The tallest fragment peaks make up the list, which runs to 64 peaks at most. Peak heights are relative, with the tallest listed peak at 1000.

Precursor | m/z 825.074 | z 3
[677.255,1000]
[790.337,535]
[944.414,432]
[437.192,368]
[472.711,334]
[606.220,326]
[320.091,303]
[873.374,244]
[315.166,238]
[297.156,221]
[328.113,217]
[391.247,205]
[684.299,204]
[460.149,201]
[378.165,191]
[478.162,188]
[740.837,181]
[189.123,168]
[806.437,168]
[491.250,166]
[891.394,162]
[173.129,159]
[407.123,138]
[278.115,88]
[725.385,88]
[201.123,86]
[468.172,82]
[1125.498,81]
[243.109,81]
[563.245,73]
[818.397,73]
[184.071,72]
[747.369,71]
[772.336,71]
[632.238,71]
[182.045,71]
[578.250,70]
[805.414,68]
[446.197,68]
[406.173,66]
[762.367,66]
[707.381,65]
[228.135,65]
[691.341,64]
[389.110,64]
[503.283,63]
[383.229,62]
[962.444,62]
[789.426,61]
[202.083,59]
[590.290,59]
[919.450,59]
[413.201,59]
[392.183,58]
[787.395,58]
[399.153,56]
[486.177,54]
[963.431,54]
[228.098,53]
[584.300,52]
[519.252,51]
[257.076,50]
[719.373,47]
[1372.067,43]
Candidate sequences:
1. [Carbamidomethyl]-DM[Oxidation]SAQALTAYNQLLDYVINSLG | possible, 40%
Peak assignments: 677.255 is b6; 790.337 is b7; 944.414 is b9-H2O; 606.220 is b5; 320.091 is b2; 873.374 is b8-H2O; 315.166 is internal INS; 297.156 is internal INS-H2O; 460.149 is b4-H2O; 378.165 is internal DYV; 478.162 is b4; 189.123 is y2; 491.250 is internal LDYV; 891.394 is b8; 173.129 is internal SL-CO; 407.123 is b3; 278.115 is internal YN; 201.123 is internal SL; 1125.498 is b10; 243.109 is internal NQ; 184.071 is internal NS-H2O; 772.336 is b7-H2O; 406.173 is internal YNQ; 228.135 is internal IN; 389.110 is b3-H2O; 503.283 is y5; 202.083 is internal NS; 392.183 is internal LDY

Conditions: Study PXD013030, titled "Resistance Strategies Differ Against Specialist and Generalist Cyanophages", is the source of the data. Sample conditions: organism: Synechococcus; treatment: cyanophage infection. Peptides were produced with trypsin as the protease. Peptides were fragmented with HCD and the spectra were recorded on Q Exactive.